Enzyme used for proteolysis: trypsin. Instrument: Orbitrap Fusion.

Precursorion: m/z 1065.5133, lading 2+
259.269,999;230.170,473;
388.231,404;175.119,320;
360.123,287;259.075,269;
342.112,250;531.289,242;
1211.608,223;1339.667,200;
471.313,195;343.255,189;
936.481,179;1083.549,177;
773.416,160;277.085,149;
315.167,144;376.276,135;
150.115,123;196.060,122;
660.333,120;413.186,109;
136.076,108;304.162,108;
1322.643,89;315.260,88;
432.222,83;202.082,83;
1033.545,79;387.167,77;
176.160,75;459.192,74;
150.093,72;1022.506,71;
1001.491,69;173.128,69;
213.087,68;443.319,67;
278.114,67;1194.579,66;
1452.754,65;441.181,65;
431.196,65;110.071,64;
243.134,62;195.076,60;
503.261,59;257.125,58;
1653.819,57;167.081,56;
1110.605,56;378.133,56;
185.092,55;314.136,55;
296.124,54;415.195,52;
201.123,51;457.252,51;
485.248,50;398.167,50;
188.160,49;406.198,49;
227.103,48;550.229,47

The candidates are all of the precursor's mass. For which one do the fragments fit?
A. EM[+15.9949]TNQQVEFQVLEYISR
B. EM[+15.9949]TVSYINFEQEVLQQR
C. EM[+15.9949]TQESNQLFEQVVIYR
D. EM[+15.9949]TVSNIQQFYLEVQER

D (EM[+15.9949]TVSNIQQFYLEVQER). Matching b and y ions: 3 for A, 4 for B, 3 for C and 14 for D.

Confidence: 99%
Peak assignments: 175.119 = y1, 304.162 = y2, 432.222 = y3, 531.289 = y4, 660.333 = y5, 773.416 = y6, 936.481 = y7, 1083.549 = y8, 1211.608 = y9, 1339.667 = y10, 1452.754 = y11, 1653.819 = y13, 277.085 = b2, 378.133 = b3, 415.195 = y3-NH3, 1194.579 = y9-NH3, 1322.643 = y10-NH3, 213.087 = b2-CH4SO, 259.075 = b2-H2O, 314.136 = b3-CH4SO, 360.123 = b3-H2O, 459.192 = b4-H2O, 315.167 = SNI internal, 406.198 = YLE internal, 136.076 = imm Y